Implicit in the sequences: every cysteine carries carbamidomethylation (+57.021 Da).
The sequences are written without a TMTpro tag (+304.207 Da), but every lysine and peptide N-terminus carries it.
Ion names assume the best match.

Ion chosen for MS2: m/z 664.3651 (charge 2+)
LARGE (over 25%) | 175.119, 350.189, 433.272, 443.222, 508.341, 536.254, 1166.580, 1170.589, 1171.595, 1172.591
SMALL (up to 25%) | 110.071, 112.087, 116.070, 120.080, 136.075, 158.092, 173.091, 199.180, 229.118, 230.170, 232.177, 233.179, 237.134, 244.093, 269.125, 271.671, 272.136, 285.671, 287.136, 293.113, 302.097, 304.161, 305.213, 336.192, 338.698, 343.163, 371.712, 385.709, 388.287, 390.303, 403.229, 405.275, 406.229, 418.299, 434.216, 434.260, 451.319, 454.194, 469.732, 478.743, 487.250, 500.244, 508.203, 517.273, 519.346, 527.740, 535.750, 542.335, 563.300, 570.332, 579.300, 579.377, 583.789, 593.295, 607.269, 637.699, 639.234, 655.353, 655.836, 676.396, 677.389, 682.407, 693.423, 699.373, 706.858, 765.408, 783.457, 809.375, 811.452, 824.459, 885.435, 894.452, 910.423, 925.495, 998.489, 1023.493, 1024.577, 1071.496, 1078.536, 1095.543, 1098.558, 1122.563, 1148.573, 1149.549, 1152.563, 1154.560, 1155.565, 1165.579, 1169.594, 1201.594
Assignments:
- imm(R-NH3), 112.087
- imm(Y), 136.075
- y(1)-NH3, 158.092
- y(1), 175.119
- y(2)-NH3, 287.136
- y(2), 304.161
- intact tag, 305.213
- a(1), 390.303
- y(3), 403.229
- b(1), 418.299
- y(4)-NH3, 500.244
- y(4), 517.273
- b(2), 519.346
- precursor-H2O++, 655.353
- b(3), 682.407
- a(4), 783.457
- y(6), 809.375
- b(4), 811.452
- y(7), 910.423
- b(5), 925.495
Ranked matches: {"LTYENVER": "99%"}
Elemental formula: C52[13C]7H95N13[15N]2O19; Theoretical neutral mass: 1326.7104 Da; Cleavages seen: 7 of 7; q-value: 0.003; Measured neutral mass: 1326.716 Da; Order not fixed by the main ion series: none

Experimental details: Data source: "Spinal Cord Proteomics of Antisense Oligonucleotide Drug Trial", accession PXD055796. The sample derives from Homo sapiens. Sample details: run type: fraction series; material: spinal cord tissue; extract: high-pH reversed-phase peptide fraction; fraction: 58. The proteins underwent trypsin digestion. Fragmentation: HCD; instrument: Orbitrap Astral.